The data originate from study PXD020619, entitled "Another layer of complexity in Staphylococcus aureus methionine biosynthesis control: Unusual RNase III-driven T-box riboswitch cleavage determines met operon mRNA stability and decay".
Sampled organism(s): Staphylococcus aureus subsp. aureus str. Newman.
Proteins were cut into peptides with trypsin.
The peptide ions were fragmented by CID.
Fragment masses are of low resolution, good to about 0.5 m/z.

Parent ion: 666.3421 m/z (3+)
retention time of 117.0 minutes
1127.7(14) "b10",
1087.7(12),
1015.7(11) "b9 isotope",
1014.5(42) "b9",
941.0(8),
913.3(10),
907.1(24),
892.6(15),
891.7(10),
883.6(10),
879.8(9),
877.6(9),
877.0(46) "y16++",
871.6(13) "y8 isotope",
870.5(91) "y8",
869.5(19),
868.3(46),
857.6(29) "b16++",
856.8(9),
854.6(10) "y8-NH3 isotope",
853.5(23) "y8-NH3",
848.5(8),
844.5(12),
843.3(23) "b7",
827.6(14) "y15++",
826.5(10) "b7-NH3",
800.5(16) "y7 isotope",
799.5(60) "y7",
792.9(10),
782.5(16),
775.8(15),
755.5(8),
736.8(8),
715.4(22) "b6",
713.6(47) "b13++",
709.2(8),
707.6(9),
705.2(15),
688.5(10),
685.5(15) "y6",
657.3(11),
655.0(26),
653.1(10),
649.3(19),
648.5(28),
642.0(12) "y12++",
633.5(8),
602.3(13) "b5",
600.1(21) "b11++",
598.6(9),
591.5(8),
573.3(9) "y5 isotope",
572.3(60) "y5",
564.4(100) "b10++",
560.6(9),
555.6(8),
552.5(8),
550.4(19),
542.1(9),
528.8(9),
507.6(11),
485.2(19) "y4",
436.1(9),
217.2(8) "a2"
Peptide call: MIVEEIQGNIANLSNSEK(+8) (confidence 99%)
PTMs: a heavy SILAC label on K18 | Molecular formula: C77[13C]6H141N21[15N]2O31S | Calculated monoisotopic mass: 1996.0027 Da | Precursor error: +0.9 ppm | Bond coverage: 12 of 17 | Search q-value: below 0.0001 | From protein: Urease accessory protein UreE (ureE, A6QJD1) | Residues: 1-18 | Organism: Staphylococcus aureus | Precursor neutral mass: 1996.004 Da